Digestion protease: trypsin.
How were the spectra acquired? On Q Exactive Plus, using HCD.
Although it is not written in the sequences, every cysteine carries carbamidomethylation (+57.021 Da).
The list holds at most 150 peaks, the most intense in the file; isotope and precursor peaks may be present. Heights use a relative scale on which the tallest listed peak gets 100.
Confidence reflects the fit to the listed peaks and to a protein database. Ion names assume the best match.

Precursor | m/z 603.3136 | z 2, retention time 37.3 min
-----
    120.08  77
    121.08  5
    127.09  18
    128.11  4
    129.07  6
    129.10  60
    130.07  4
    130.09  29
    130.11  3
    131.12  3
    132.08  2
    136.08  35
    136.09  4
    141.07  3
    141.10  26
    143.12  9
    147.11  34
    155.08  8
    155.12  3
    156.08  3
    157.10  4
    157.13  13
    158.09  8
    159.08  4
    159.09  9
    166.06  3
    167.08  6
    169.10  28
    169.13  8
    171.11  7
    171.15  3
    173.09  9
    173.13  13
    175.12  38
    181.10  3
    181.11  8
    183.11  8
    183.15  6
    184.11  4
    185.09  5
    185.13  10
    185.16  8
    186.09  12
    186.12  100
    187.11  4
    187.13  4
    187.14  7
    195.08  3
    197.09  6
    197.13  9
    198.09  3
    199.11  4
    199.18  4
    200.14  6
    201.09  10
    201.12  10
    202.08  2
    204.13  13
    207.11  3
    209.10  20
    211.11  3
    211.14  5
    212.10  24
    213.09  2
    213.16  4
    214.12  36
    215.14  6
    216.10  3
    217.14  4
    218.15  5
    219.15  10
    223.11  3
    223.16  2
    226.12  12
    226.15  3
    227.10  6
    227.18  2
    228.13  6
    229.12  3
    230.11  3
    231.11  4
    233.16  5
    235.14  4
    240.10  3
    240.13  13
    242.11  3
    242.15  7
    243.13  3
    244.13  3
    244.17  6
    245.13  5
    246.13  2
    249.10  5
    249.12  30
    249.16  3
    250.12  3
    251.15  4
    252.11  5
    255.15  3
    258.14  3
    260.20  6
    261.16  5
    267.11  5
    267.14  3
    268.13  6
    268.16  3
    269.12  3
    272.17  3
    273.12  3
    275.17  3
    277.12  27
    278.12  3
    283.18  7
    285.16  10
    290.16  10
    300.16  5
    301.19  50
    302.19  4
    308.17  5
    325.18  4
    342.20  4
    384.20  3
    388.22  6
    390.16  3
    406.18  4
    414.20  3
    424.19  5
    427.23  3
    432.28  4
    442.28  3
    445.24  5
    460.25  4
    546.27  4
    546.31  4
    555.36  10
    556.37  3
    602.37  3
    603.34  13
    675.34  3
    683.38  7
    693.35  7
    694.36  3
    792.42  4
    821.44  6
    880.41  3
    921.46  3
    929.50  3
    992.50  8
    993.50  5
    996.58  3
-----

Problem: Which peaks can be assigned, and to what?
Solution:
120.08 → Imm-F
121.08 → Imm-F iso1
129.10 → y1-H2O
130.09 → y1-NH3
130.11 → y1-H2O iso1
147.11 → y1
186.12 → a2
187.11 → y2-NH3
187.13 → a2 iso1
197.09 → b2-NH3
204.13 → y2
214.12 → b2
242.11 → internal GSP
267.14 → b3-H2O
268.13 → b3-NH3
283.18 → y3-H2O
285.16 → b3
300.16 → internal VAE
301.19 → y3
302.19 → y3 iso1
388.22 → y4
414.20 → b4
427.23 → y5-H2O
445.24 → y5
675.34 → y7-H2O
693.35 → y7
694.36 → y7 iso1
792.42 → y8
921.46 → y9
992.50 → y10
993.50 → y10 iso1

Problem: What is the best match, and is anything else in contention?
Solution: NVAEVFTGSPGK 0.99

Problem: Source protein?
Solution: ATP synthase subunit beta (atpD, A0A285BZF5, Nitrosomonas ureae), residues 404 to 415 (not unique: other genes encoding it, 1).

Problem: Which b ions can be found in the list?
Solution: b2, b3 and b4.